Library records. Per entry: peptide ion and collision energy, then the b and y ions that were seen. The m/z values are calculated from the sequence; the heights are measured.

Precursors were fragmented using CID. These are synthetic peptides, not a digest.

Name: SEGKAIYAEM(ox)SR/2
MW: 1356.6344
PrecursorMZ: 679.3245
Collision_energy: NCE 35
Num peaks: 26
217.082 2 b2
262.151 1 y2
274.103 1 b3
375.195 1 b7++
402.198 14 b4
409.186 9 y3
443.210 1 y7++
473.235 30 b5
475.235 2 b9++
538.229 12 y4
542.776 8 y9++
548.753 1 b10++
571.287 76 y10++
586.320 52 b6
609.266 35 y5
635.808 5 y11++
749.383 15 b7
772.329 100 y6
820.420 10 b8
885.413 66 y7
949.463 7 b9
956.451 79 y8
1084.546 1 y9
1096.498 2 b10
1141.567 3 y10
1183.530 1 b11

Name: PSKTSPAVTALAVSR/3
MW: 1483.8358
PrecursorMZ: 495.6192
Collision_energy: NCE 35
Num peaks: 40
157.097 1 b3++
175.119 4 y1
181.113 1 y3++
185.092 3 b2
216.632 1 y4++
251.137 2 b5++
262.151 12 y2
273.174 4 y5++
308.692 2 y6++
313.187 2 b3
335.182 4 b7++
359.216 18 y7++
361.219 55 y3
384.716 44 b8++
408.751 3 y8++
414.235 2 b4
432.257 92 y4
435.240 40 b9++
470.759 100 b10++
501.267 7 b5
527.301 71 b11++
536.311 1 y11++
545.341 91 y5
562.819 36 b12++
586.835 2 y12++
598.320 4 b6
612.353 17 b13++
616.378 34 y6
650.883 2 y13++
655.869 11 b14++
669.357 9 b7
694.399 3 y14++
717.425 33 y7
768.425 22 b8
816.494 2 y8
869.473 2 b9
887.531 1 y9
940.510 4 b10
984.584 1 y10
1124.631 1 b12

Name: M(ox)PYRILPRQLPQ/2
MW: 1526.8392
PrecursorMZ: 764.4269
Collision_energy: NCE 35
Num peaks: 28
244.129 61 y2
245.095 6 b2
357.213 14 y3
408.159 4 b3
426.259 2 y7++
444.244 2 b7++
485.272 10 y4
522.295 26 b8++
560.851 28 y9++
564.260 21 b4
586.324 31 b9++
641.373 12 y5
642.866 76 b10++
677.344 44 b5
690.909 57 y11++
691.392 95 b11++
738.426 100 y6
790.428 49 b6
851.510 40 y7
887.481 7 b7
964.594 55 y8
1043.582 8 b8
1120.695 12 y9
1171.641 2 b9
1283.758 1 y10
1284.724 2 b10
1380.811 10 y11
1381.777 11 b11

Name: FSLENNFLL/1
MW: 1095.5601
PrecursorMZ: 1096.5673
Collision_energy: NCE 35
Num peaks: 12
348.192 1 b3
392.254 1 y3
477.234 4 b4
506.297 3 y4
591.277 12 b5
620.340 8 y5
705.320 31 b6
749.383 9 y6
852.389 70 b7
862.467 19 y7
949.499 6 y8
965.473 100 b8

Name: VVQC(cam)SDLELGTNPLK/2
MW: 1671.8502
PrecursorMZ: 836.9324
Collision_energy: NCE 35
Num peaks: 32
260.197 1 y2
327.203 7 b3
357.250 21 y3
436.248 1 y8++
471.293 18 y4
487.233 5 b4
492.790 1 y9++
550.303 1 y10++
572.340 17 y5
574.265 3 b5
593.819 1 y11++
629.362 69 y6
673.835 2 y12++
689.292 8 b6
737.864 100 y13++
742.446 47 y7
787.398 8 y14++
802.376 16 b7
871.488 35 y8
931.419 25 b8
984.572 13 y9
1044.503 35 b9
1099.599 20 y10
1101.525 12 b10
1186.631 28 y11
1202.572 12 b11
1316.615 19 b12
1346.662 37 y12
1413.668 1 b13
1474.721 6 y13
1526.752 7 b14
1573.789 1 y14

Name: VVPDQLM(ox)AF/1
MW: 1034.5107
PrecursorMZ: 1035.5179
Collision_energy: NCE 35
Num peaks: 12
296.197 1 b3
384.159 1 y3
411.224 1 b4
497.243 1 y4
539.282 1 b5
625.301 1 y5
652.366 4 b6
740.328 1 y6
799.402 8 b7
837.381 100 y7
870.439 21 b8
936.450 1 y8